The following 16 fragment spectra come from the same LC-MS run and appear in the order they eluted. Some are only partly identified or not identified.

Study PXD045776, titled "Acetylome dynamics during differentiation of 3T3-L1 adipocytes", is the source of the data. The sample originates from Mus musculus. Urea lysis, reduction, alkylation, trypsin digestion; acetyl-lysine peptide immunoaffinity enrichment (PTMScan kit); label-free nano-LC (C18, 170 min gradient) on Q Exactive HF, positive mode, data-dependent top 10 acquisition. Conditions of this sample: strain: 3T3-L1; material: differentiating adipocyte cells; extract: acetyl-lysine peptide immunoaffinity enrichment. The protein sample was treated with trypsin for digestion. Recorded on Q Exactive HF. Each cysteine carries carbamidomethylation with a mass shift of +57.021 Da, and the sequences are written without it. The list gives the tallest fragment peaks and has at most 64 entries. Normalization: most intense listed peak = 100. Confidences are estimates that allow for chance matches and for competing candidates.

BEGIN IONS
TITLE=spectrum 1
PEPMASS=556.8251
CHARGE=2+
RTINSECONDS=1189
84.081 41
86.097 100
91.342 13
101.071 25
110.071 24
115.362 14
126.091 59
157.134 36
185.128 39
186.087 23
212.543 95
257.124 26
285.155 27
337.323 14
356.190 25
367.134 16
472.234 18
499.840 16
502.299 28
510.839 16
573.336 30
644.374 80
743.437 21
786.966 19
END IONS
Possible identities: {"IAGQVAAANK(+42.01)K": "75%", "IAGQVAAANKK(+42.01)": "20%"}
Species: Mus musculus
Ions assigned for the first candidate:
m/z 84.08: immonium K-NH3
m/z 86.10: immonium L/I
m/z 101.07: immonium Q
m/z 126.09: immonium K(ac)-NH3
m/z 157.13: a2
m/z 185.13: b2
m/z 186.09: int GQ
m/z 257.12: int AGQ
m/z 285.16: int NK(+42.01)
m/z 502.30: y4
m/z 573.34: y5
m/z 644.37: y6
m/z 743.44: y7

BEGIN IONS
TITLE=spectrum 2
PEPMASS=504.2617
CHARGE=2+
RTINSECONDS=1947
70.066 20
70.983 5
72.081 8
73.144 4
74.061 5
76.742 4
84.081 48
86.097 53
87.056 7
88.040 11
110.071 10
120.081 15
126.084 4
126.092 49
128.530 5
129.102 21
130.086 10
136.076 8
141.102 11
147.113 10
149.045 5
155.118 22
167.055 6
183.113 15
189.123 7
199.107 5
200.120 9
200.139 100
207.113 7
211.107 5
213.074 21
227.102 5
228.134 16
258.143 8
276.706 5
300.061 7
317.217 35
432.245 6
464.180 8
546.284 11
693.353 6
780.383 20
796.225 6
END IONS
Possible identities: {"NISFNDK(+42.01)K": "99%"}
Backbone bonds with an ion: 6 of 7
Ions assigned:
m/z 84.08: immonium K-NH3
m/z 86.10: immonium L/I
m/z 87.06: a1
m/z 88.04: immonium D
m/z 120.08: immonium F
m/z 126.09: immonium K(ac)-NH3
m/z 129.10: y1-H2O
m/z 130.09: y1-NH3
m/z 147.11: y1
m/z 200.14: a2
m/z 211.11: b2-NH3
m/z 228.13: b2
m/z 317.22: y2
m/z 432.25: y3
m/z 546.28: y4
m/z 693.35: y5
m/z 780.38: y6

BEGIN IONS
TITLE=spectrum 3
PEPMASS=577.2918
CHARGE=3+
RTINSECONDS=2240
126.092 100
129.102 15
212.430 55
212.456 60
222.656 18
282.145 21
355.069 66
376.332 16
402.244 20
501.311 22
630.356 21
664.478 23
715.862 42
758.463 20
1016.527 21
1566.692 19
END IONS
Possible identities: {"EK(+42.01)PSTEEEKEVGGLR": "80%", "(+42.01)-EKPSTEEEKEVGGLR": "5%"}
Species: Mus musculus
Ions assigned for the first candidate:
m/z 126.09: immonium K(ac)-NH3
m/z 282.15: b2-H2O
m/z 402.24: y4
m/z 501.31: y5
m/z 630.36: y6
m/z 715.86: y13 2+
m/z 758.46: y7
m/z 1016.53: y9

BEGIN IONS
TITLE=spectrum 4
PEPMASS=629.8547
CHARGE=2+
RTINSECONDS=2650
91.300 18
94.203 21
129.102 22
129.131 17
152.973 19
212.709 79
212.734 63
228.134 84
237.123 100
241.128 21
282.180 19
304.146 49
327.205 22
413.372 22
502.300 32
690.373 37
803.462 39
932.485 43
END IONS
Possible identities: {"INVELSTK(+42.01)GQK": "98%"}
Backbone bonds with an ion: 5 of 10
Ions assigned:
m/z 129.10: y1-H2O
m/z 228.13: b2
m/z 327.21: b3
m/z 502.30: y4
m/z 690.37: y6
m/z 803.46: y7

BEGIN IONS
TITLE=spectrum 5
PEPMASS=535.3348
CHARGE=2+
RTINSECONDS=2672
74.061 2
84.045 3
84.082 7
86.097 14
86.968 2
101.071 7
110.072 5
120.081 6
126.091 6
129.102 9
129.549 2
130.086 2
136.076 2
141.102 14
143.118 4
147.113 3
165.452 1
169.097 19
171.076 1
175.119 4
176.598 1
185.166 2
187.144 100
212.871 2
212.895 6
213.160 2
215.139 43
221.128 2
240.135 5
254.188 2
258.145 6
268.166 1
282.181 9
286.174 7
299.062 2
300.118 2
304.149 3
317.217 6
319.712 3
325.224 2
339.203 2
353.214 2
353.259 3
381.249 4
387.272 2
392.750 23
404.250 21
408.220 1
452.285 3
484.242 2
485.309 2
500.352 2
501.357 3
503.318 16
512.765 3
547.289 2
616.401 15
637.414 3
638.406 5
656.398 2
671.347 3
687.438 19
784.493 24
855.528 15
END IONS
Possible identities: {"TIAPALVSK(+42.01)K": "99%"}
Backbone bonds with an ion: 8 of 9
Ions assigned:
m/z 74.06: a1
m/z 84.08: immonium K-NH3
m/z 86.10: immonium L/I
m/z 126.09: immonium K(ac)-NH3
m/z 129.10: y1-H2O
m/z 130.09: y1-NH3
m/z 141.10: int AP-CO
m/z 143.12: immonium K(ac)
m/z 147.11: y1
m/z 169.10: int AP
m/z 185.17: int LV-CO
m/z 187.14: a2
m/z 213.16: int LV
m/z 215.14: b2
m/z 240.14: int APA
m/z 258.15: int SK(+42.01)
m/z 268.17: b3-H2O
m/z 282.18: int IAP
m/z 286.17: b3
m/z 317.22: y2
m/z 381.25: int PALV
m/z 392.75: y7 2+
m/z 404.25: y3
m/z 485.31: y4-H2O
m/z 503.32: y4
m/z 616.40: y5
m/z 687.44: y6
m/z 784.49: y7
m/z 855.53: y8

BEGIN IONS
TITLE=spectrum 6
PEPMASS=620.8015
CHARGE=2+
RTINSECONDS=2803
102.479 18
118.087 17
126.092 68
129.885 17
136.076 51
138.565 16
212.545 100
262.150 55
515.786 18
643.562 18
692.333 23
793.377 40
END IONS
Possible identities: {"NYK(+42.01)TAPFDSR": "80%", "(+42.01)-NYKTAPFDSR": "10%"}
Species: Mus musculus
Ions assigned for the first candidate:
m/z 126.09: immonium K(ac)-NH3
m/z 136.08: immonium Y
m/z 262.15: y2
m/z 692.33: y6
m/z 793.38: y7

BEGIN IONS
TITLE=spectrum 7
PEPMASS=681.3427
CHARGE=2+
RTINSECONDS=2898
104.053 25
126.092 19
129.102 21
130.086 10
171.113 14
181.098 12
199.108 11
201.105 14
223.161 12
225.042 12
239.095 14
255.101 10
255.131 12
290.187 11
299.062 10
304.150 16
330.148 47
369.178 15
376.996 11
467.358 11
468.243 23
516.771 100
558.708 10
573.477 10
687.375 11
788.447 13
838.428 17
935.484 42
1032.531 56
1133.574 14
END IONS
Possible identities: {"MPTPPSYK(+42.01)VGDK": "55%", "MPTPPSYKVGDK(+42.01)": "35%"}
Species: Mus musculus
Ions assigned for the first candidate:
m/z 104.05: immonium M
m/z 126.09: immonium K(ac)-NH3
m/z 129.10: y1-H2O
m/z 130.09: y1-NH3
m/z 171.11: int PT-CO
m/z 181.10: int PT-H2O
m/z 199.11: int PT
m/z 201.11: a2
m/z 330.15: b3
m/z 468.24: y8 2+
m/z 516.77: y9 2+
m/z 838.43: y7
m/z 935.48: y8
m/z 1032.53: y9
m/z 1133.57: y10

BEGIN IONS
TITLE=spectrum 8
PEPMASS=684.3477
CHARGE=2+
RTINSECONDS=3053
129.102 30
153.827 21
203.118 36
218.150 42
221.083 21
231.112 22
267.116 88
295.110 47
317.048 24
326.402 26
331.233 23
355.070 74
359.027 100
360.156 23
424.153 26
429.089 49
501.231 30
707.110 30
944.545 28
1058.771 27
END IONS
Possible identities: {"M(+15.99)FESENK(+42.01)ILAK": "90%"}
Backbone bonds with an ion: 4 of 10
Species: Mus musculus
Ions assigned:
m/z 129.10: y1-H2O
m/z 218.15: y2
m/z 231.11: b2-CH4SO
m/z 267.12: a2
m/z 295.11: b2
m/z 331.23: y3
m/z 360.16: b3-CH4SO
m/z 424.15: b3
m/z 501.23: int SENK(+42.01)
m/z 944.55: y8

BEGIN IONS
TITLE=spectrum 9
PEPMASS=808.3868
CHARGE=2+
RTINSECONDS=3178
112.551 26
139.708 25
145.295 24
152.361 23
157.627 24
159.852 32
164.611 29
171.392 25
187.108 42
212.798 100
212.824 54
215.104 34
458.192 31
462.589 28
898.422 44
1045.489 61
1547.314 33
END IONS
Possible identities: {"DVAGDIFHQQCK(+42.01)R": "90%"}
Backbone bonds with an ion: 4 of 12
Species: Mus musculus
Ions assigned:
m/z 187.11: a2
m/z 215.10: b2
m/z 458.19: b5
m/z 898.42: y6
m/z 1045.49: y7

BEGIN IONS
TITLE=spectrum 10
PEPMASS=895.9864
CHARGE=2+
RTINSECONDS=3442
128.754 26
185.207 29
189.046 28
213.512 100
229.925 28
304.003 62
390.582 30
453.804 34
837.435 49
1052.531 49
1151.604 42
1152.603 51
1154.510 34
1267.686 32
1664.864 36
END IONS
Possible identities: {"ILNEK(+42.01)VNTPTTTVYR": "85%", "anything else": "15%"}
Backbone bonds with an ion: 4 of 14
Species: Mus musculus
Ions assigned:
m/z 837.44: y7
m/z 1052.53: y9
m/z 1151.60: y10
m/z 1152.60: b10

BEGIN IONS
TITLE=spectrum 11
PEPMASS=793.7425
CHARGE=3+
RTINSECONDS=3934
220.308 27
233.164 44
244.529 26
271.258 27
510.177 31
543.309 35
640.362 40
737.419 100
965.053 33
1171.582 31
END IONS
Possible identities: {"FIQENVFSAANHNGLPPPEK(+42.01)K": "55%", "anything else": "45%"}
Ions assigned:
m/z 233.16: a2
m/z 543.31: y4
m/z 640.36: y5
m/z 737.42: y6

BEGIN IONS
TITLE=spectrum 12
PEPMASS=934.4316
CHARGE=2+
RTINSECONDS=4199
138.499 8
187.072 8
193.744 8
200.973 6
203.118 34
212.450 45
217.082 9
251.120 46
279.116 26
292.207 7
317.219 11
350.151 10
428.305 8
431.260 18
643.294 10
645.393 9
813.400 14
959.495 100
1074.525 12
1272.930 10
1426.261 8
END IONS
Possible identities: {"FMADTDLDPGCTLNK(+42.01)K": "90%"}
Backbone bonds with an ion: 7 of 15
Species: Mus musculus
Ions assigned:
m/z 187.07: int AD
m/z 217.08: int DT
m/z 251.12: a2
m/z 279.12: b2
m/z 317.22: y2
m/z 350.15: b3
m/z 431.26: y3
m/z 645.39: y5
m/z 959.50: y8
m/z 1074.53: y9

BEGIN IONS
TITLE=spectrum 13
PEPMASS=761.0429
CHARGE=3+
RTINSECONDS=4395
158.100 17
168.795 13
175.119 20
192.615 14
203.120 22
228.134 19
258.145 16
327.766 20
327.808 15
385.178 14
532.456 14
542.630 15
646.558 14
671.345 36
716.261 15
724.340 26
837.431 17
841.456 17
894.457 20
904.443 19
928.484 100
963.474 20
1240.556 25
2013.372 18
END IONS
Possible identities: {"MVQVHELGCEGISK(+42.01)SYVFR": "90%"}
Backbone bonds with an ion: 8 of 18
Species: Mus musculus
Ions assigned:
m/z 175.12: y1
m/z 203.12: a2
m/z 228.13: int VQ
m/z 258.15: int SK(+42.01)
m/z 671.35: y5
m/z 724.34: b6
m/z 837.43: b7
m/z 841.46: y6
m/z 894.46: b8
m/z 928.48: y7
m/z 1240.56: b11

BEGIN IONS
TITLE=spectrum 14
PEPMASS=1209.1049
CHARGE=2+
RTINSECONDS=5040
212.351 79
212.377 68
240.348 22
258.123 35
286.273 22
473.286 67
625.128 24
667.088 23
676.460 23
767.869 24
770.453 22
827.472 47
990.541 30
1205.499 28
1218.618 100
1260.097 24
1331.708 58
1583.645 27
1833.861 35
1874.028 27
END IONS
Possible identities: {"AWIGGVGDCK(+42.01)LGGNYGPTVAVQR": "90%"}
Backbone bonds with an ion: 8 of 22
Species: Mus musculus
Ions assigned:
m/z 258.12: b2
m/z 473.29: y4
m/z 770.45: y7
m/z 827.47: y8
m/z 990.54: y9
m/z 1218.62: y12
m/z 1331.71: y13
m/z 1833.86: y17

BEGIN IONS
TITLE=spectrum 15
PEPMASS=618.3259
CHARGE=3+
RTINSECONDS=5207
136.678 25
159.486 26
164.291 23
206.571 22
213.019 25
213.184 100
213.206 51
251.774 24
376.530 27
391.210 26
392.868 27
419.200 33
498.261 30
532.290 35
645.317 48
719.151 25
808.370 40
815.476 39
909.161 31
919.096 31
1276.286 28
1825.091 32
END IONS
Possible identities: {"(-17.03)-QHGIILK(+42.01)MVYPQADSK": "90%"}
Backbone bonds with an ion: 5 of 15
Species: Mus musculus
Ions assigned:
m/z 391.21: a4
m/z 419.20: b4
m/z 532.29: b5
m/z 645.32: y6
m/z 808.37: y7
m/z 815.48: b7

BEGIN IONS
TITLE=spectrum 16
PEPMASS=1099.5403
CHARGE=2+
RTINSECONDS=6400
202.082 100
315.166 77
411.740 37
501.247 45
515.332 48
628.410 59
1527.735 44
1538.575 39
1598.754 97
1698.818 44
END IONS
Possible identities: {"SNIWVAGDAACFYDIK(+42.01)LGR": "90%"}
Backbone bonds with an ion: 7 of 18
Ions assigned:
m/z 202.08: b2
m/z 315.17: b3
m/z 501.25: b4
m/z 515.33: y4
m/z 628.41: y5
m/z 1527.74: y13
m/z 1598.75: y14